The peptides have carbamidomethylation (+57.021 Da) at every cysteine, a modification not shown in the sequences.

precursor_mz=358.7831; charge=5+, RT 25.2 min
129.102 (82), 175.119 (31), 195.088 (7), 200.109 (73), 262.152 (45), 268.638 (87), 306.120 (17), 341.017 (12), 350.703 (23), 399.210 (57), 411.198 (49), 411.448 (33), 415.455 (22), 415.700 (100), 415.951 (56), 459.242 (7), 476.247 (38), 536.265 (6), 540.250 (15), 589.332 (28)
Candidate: LQGHFKANDKDHHSR
Conf.: 0.90
Modifications: none | Elemental formula: C76H116N28O23 | Theoretical neutral mass: 1788.8768 Da | Bonds covered: 5 of 14 | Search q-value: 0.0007 | Organism: Pseudomonas putida | Measured neutral mass: 1788.879 Da | Order not shown by the fragments: L1-K6, A7-D11
Identified fragments: {"268.64": "y4 2+", "200.11": "y3 2+", "399.21": "y3", "262.15": "y2", "175.12": "y1", "540.25": "y9 2+", "536.27": "y4"}

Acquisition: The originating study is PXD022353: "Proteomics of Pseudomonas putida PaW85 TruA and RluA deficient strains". The sample under study is from Pseudomonas putida KT2440. Sample details: strain: PaW85 (KT2440 isogenic); material: whole cells; genotype: truA deletion; medium: M9 glucose + casamino acids; time: mid-log phase. The proteins were cleaved with trypsin. Analysis was carried out on LTQ Orbitrap XL.